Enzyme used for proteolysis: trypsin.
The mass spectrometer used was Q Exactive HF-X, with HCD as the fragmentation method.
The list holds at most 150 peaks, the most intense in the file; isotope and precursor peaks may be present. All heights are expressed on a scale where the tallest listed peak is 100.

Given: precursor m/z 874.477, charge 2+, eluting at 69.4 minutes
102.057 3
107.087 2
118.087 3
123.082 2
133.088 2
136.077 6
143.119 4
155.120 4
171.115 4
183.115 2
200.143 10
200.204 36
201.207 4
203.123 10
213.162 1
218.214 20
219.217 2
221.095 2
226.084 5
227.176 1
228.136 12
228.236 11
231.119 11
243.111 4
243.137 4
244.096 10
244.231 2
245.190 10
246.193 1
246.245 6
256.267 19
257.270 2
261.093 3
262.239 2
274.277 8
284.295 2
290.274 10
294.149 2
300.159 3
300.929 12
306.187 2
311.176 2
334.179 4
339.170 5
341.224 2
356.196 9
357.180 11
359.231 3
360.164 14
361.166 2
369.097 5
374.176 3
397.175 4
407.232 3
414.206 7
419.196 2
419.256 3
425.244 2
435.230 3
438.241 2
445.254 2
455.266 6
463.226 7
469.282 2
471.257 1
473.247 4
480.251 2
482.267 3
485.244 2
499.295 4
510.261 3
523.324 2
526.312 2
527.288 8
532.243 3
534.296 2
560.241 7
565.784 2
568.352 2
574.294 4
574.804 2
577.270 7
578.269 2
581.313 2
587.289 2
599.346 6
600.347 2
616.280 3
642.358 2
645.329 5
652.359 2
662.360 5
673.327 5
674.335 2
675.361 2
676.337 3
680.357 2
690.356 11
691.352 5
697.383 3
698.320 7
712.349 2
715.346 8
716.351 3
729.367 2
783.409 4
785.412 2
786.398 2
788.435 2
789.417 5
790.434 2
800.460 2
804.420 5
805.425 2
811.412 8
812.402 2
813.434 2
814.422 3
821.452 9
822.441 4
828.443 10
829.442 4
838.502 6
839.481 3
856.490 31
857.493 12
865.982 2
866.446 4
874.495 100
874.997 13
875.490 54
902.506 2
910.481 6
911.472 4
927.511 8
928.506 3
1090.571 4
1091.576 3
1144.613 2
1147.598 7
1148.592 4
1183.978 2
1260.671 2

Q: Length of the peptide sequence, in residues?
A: Residue count: 15.

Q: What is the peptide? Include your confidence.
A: VMELNQLVYGLENLL (prob. 0.99)

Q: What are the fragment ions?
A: 360.16 [b3], 231.12 [b2], 357.18 [internal-ELN], 828.44 [b7], 203.12 [a2], 245.19 [y2], 356.20 [internal-LNQ], 821.45 [y7], 927.51 [b8], 811.41 [b7-NH3], 715.35 [b6], 1147.60 [b10], 414.21 [internal-GLEN], 463.23 [internal-YGLE], 698.32 [b6-NH3], 910.48 [b8-NH3], 136.08 [immonium Y], 455.27 [internal-NQLV], 339.17 [internal-ELN-H2O], 804.42 [y7-NH3], 334.18 [internal-YGL], 1148.59 [b10 iso1], 1090.57 [b9], 829.44 [b7 iso1], 473.25 [b4], 928.51 [b8 iso1], 359.23 [y3], 102.06 [immonium E], 1091.58 [b9 iso1], 716.35 [b6 iso1], 300.16 [internal-GLE], 469.28 [internal-LNQL], 341.22 [y3-H2O], 361.17 [b3 iso1], 805.43 [y7-NH3 iso1], 902.51 [y8-H2O], 1260.67 [b11], 587.29 [b5], 485.24 [internal-ELNQ], 445.25 [a4], 471.26 [y4-NH3], 246.19 [y2 iso1], 227.18 [y2-H2O]

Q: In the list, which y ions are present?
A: y2, y3 and y7.